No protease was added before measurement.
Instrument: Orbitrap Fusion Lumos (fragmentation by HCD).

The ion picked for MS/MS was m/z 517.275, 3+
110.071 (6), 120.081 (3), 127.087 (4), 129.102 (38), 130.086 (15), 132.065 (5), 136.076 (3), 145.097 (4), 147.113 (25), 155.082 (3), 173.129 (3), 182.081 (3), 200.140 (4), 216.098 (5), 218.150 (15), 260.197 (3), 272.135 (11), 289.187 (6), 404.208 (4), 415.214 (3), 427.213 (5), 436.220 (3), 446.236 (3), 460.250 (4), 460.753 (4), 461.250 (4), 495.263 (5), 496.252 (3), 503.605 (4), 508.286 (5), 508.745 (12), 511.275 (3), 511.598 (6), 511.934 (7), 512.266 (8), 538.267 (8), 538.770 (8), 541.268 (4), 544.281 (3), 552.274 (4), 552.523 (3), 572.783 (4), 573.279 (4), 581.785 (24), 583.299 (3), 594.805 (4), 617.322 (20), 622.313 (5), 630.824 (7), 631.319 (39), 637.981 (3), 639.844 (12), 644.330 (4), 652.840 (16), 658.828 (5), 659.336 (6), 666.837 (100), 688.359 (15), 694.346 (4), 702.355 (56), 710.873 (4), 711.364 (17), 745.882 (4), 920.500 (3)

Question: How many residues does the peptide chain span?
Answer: 13 amino acid residues.

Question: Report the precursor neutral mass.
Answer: 1548.803 Da, i.e. (m/z − 1.00728) × 3.

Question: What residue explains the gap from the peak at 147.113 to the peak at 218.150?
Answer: Here the gap is 71.037, a match for alanine (A) with its residue mass of 71.037.

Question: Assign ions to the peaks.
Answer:
147.113 y1
218.150 y2
289.187 y3
145.097 y3 2+
639.844 y11 2+
272.135 b2
538.267 b8 2+
581.785 b9 2+
631.319 b10 2+
666.837 b11 2+
702.355 b12 2+
129.102 y1-H2O
130.086 y1-NH3
200.140 y2-H2O
688.359 y12-H2O 2+
572.783 b9-H2O 2+
622.313 b10-H2O 2+
511.275 parent-H2O 3+
511.598 parent-NH3 3+
136.076 imm(Y)
511.934 parent-NH3 3+ isotope
512.266 parent-NH3 3+ 2nd isotope
538.770 b8 2+ isotope
573.279 b9-H2O 2+ isotope

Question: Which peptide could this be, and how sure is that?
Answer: RDVRQQYESVAAK - 0.99